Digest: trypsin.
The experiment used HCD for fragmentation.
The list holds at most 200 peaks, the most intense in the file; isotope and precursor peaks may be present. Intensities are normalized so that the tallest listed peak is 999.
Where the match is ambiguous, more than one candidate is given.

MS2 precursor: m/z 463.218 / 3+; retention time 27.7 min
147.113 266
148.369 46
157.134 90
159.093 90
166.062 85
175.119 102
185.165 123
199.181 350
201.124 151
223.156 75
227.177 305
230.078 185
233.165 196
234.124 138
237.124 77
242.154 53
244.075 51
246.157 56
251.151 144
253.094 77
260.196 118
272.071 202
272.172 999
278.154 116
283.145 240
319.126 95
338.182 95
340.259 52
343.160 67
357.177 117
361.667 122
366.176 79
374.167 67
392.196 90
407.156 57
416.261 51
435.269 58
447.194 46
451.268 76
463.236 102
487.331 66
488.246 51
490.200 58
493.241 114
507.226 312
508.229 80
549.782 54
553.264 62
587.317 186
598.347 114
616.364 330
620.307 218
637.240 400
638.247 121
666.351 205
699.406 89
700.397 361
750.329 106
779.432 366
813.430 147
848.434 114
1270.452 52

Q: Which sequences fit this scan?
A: EC(+57.02)LHDIIDNMK
How sure: firm, 99%

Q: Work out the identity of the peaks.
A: b5-18 637.240, y4 507.226, y1 147.113, y5 620.307, b2-18 272.071, b5-18 isotope 638.247, y2 278.154, y7 848.434, y8^2+ 493.241, b6-18 750.329, b5-18^2+ 319.126, y3 392.196, y4 isotope 508.229, internal LHD 366.176, internal IDN 343.160, y4-17 490.200, y9^2+ 549.782

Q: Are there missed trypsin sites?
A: None were missed.